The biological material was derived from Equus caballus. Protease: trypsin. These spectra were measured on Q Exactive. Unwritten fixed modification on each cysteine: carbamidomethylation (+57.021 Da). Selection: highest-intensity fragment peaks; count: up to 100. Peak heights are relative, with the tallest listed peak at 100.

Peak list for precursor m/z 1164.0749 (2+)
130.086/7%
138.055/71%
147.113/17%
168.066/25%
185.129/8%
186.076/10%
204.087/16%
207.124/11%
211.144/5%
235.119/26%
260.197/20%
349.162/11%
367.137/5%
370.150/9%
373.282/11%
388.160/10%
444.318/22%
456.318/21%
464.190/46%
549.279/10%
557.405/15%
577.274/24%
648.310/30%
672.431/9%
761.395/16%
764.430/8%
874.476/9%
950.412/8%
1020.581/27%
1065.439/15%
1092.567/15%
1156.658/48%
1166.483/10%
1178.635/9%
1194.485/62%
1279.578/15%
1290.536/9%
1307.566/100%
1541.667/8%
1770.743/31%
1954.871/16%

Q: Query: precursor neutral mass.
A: 2326.135 Da, found by subtracting 1.00728 from the m/z and multiplying the difference by 2.

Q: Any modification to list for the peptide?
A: None.

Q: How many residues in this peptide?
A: It has 19 residues.

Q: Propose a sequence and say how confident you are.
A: YSHYNERDEIPHNDIALLK
ID confidence: confident, 99%

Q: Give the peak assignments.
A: y1-NH3 130.09, y1 147.11, internal IA 185.13, internal PH-CO 207.12, internal IP 211.14, internal PH 235.12, y2 260.20, internal PHN 349.16, internal HND 367.14, b3-H2O 370.15, y3 373.28, b3 388.16, y4 444.32, internal PHND 464.19, y5 557.41, internal PHNDI 577.27, internal PHNDIA 648.31, y6 672.43, b7 950.41, y9 1020.58, b8 1065.44, a9 1166.48, b9 1194.49, a10 1279.58, b10-NH3 1290.54, b10 1307.57, b12 1541.67, b14 1770.74, b16 1954.87

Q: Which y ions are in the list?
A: y1, y2, y3, y4, y5, y6 and y9.

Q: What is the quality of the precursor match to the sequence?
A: Calculation gives m/z 1164.0744, hence an error of +0.4 ppm.